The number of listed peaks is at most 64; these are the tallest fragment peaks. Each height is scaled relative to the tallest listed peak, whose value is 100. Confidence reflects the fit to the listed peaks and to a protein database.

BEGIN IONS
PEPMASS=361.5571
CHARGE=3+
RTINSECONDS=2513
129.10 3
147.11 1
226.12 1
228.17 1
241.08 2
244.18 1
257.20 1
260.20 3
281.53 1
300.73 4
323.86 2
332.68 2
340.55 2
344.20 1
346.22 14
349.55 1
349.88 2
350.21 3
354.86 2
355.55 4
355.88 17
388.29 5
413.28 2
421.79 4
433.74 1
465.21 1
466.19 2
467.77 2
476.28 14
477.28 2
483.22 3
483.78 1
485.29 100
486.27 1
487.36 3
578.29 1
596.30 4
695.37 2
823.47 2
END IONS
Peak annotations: 244.18 = y4++; 260.20 = y2; 300.73 = y5++; 355.55 = p-H2O+++; 355.88 = p-NH3+++; 465.21 = b4-H2O; 466.19 = b4-NH3; 467.77 = b8-NH3++; 476.28 = b8++; 483.22 = b4; 487.36 = y4; 578.29 = b5-H2O; 596.30 = b5; 823.47 = b7
Hits:
1. (pyro)-QNKELKVKL (95%)
Calculated mass: 1081.6495 Da
Bond coverage: 4 of 8
Order not shown by the fragments: Q1-E4, K6-V7

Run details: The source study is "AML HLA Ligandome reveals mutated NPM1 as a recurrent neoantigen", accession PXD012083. The origin of the sample is Homo sapiens. Cell lysis, HLA class I capture with W6/32 or HLA-DR capture with L243 on Protein A Sepharose, acetic acid elution, MWCO filtration, C18 StageTip desalting; nanoLC-MS/MS on in-house C18 columns, Orbitrap Elite (patients) or Fusion Lumos (cell lines). Sample conditions: material: peripheral blood mononuclear cells; clinical group: acute myeloid leukemia; extract: HLA-bound peptides (immunoprecipitation). Protease digestion: not performed. Spectra were acquired by CID fragmentation.